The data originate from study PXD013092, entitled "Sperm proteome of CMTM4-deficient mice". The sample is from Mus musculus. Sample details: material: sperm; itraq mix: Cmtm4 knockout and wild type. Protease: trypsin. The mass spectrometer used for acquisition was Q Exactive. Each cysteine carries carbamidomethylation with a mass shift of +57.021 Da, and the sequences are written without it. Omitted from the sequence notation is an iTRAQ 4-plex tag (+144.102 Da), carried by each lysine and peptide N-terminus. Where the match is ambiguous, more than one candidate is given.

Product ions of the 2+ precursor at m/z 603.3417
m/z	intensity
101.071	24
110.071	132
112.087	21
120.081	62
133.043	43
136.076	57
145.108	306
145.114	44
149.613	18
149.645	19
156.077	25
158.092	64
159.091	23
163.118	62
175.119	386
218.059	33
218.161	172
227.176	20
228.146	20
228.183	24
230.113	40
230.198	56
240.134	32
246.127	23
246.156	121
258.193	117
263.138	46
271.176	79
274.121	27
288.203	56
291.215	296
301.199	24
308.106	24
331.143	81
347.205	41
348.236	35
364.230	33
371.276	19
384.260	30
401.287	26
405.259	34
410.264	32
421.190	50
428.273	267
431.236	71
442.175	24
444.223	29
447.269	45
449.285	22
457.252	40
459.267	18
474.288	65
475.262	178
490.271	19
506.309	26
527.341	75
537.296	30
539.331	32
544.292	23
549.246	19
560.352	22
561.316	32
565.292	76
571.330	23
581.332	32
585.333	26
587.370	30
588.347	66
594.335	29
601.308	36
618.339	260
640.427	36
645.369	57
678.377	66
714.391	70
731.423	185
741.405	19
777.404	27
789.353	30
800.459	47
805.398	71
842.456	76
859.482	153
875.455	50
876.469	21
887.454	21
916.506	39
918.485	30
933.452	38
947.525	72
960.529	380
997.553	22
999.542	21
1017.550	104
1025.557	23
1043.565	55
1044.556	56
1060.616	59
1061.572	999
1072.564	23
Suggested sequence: TTQIGCLLR
Confidence: very high
Competing matches: none close
Modifications: only the fixed ones
Elemental formula: C48[13C]3H92N15[15N]O15S
Calculated mass: 1204.6720 Da
Mass error: -2.6 ppm
Backbone bonds with an ion: 8 of 8
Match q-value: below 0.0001
Protein: AP-2 complex subunit alpha-2 (Ap2a2, P17427)
Organism: Mus musculus
Ion assignments: immonium Q (101.071), immonium R-NH3 (112.087), immonium C(cam) (133.043), tag ion (145.108), y1-NH3 (158.092), y1 (175.119), a1 (218.161), b1 (246.156), y2-NH3 (271.176), y2 (288.203), internal IGC (331.143), b2 (347.205), y3-NH3 (384.260), y3 (401.287), a3 (447.269), b3-H2O (457.252), b3 (475.262), y4-NH3 (544.292), a4 (560.352), y4 (561.316), b4 (588.347), prec-H2O 2+ (594.335), y5-NH3 (601.308), y5 (618.339), b5 (645.369), y6-NH3 (714.391), y6 (731.423), a6 (777.404), b6 (805.398), y7-NH3 (842.456), y7 (859.482), b7 (918.485), y8 (960.529)